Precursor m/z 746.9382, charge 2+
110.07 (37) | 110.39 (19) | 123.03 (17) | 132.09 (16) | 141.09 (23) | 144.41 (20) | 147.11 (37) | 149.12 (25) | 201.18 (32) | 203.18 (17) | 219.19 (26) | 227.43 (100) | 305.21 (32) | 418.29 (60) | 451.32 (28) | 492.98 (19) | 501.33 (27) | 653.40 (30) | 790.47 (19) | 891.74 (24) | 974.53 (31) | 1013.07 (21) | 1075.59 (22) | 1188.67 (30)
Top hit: (+304.21)-ITPSHAMK(+304.21) 0.98
Elemental formula: C52[13C]14H113N17[15N]2O17S
Calculated mass: 1491.8693 Da
Species: Capra hircus
Measured neutral mass: 1491.862 Da
Peak assignments: {"451.32": "y1", "653.40": "y3", "790.47": "y4", "974.53": "y6", "1075.59": "y7", "418.29": "b1", "501.33": "b2-H2O", "110.07": "immonium H"}

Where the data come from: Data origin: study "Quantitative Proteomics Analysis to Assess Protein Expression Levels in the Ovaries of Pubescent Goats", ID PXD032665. The sample was prepared from Capra hircus. Digestion was done with trypsin. Analysis was carried out on Q Exactive HF.